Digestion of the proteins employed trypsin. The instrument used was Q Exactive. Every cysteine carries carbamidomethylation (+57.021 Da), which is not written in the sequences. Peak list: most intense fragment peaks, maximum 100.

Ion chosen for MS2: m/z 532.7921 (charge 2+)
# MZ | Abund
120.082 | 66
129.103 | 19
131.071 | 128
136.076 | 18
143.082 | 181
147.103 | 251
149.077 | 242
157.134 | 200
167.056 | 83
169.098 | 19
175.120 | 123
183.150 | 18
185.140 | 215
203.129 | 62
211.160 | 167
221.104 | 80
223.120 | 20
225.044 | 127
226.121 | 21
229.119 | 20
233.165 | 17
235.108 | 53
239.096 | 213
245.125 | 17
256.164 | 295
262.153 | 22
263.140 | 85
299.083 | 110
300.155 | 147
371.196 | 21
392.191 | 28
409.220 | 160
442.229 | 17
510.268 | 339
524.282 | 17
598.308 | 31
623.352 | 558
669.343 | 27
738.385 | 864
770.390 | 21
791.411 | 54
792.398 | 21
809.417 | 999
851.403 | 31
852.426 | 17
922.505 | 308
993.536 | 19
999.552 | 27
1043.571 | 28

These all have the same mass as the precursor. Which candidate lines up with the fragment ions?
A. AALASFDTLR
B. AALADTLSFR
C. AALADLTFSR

C. In terms of matched b and y ions, the counts are 7 for A, 10 for B and 12 for C.

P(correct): 99%
Explained peaks:
809.417  y7
738.385  y6
623.352  y5
510.268  y4
922.505  y8
256.164  b3
143.082  b2
409.220  y3
300.155  int. LAD
175.120  y1
120.082  immonium F
791.411  y7-H2O
235.108  int. FS
392.191  y3-NH3
262.153  y2
371.196  int. ALAD
792.398  y7-NH3
229.119  int. DL
993.536  y9
442.229  b5
524.282  precursor-NH3 2+
245.125  y2-NH3